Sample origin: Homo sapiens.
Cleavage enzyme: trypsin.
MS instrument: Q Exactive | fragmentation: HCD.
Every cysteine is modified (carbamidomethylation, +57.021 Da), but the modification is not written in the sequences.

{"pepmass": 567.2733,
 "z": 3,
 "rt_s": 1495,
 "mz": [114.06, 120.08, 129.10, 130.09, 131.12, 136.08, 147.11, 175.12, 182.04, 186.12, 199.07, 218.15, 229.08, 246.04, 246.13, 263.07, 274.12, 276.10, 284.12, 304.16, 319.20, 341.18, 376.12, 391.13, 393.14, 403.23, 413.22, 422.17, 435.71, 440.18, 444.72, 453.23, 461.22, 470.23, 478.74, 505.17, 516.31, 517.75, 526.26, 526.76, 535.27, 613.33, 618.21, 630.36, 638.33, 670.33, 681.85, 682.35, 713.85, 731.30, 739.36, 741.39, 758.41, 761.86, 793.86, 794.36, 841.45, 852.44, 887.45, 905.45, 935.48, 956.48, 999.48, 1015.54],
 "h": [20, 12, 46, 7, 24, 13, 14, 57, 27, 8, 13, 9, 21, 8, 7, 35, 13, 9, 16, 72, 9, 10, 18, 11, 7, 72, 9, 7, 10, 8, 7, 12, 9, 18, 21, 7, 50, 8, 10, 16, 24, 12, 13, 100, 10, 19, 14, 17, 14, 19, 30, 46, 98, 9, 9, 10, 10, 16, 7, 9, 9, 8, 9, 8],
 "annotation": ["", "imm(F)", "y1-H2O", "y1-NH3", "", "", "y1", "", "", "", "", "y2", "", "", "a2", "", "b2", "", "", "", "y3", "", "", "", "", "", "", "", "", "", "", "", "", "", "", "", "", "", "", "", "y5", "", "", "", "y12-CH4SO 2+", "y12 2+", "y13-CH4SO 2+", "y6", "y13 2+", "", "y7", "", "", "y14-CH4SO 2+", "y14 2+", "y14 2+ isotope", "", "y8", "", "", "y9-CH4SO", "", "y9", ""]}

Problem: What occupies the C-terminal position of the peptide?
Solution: That is lysine (K).

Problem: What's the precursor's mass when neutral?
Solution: 1698.798 Da, calculated as (m/z − 1.00728) × 3.

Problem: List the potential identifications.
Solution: ICSPDKM[Oxidation]IGFSETAK
Confidence: 0.99

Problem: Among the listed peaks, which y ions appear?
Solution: y1, y2, y3, y5, y6, y7, y8, y9, y12, y13 and y14.